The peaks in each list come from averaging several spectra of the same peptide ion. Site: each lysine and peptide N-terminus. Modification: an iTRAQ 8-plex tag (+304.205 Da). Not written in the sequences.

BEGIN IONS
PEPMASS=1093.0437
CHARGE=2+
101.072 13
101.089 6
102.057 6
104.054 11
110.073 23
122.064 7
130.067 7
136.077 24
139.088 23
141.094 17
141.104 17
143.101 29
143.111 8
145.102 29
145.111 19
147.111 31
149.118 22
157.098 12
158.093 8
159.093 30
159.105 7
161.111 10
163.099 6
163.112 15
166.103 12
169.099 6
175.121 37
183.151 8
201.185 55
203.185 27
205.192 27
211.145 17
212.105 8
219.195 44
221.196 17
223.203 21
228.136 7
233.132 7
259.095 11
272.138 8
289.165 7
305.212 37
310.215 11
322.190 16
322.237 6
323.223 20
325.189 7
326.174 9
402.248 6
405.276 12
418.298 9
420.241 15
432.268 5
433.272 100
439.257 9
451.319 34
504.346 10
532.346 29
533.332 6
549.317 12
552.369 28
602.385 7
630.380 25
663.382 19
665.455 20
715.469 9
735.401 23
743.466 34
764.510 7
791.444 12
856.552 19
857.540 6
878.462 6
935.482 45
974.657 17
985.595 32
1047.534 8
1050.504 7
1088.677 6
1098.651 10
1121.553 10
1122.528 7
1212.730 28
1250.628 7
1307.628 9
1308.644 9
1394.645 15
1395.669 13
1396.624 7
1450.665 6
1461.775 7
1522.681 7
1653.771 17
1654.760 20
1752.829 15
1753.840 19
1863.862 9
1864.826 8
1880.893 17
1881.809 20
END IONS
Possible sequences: {"QVMQSWADAEWFLNR": "99%"}
Modified residues: only the fixed ones
Calculated mass: 2184.0729 Da
Bonds covered: 13 of 14
Protein match: Aconitate hydratase B (acnB, P36683)
Position in protein: 145-159
Fragment annotation: 101.072 imm. Q; 102.057 imm. E; 104.054 imm. M; 158.093 y1-NH3; 159.093 imm. W; 175.121 y1; 272.138 y2-NH3; 289.165 y2; 305.212 intact tag; 402.248 y3; 405.276 a1; 433.272 b1; 504.346 a2; 532.346 b2; 549.317 y4; 663.382 b3; 735.401 y5; 791.444 b4; 878.462 b5; 935.482 y7; 1047.534 b6-NH3; 1050.504 y8; 1121.553 y9; 1250.628 b8; 1307.628 y10; 1308.644 y10 iso1; 1394.645 y11; 1395.669 y11 iso1; 1653.771 y13; 1654.760 y13 iso1; 1752.829 y14; 1753.840 y14 iso1

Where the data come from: The sample derives from Escherichia coli. Frag. method: HCD.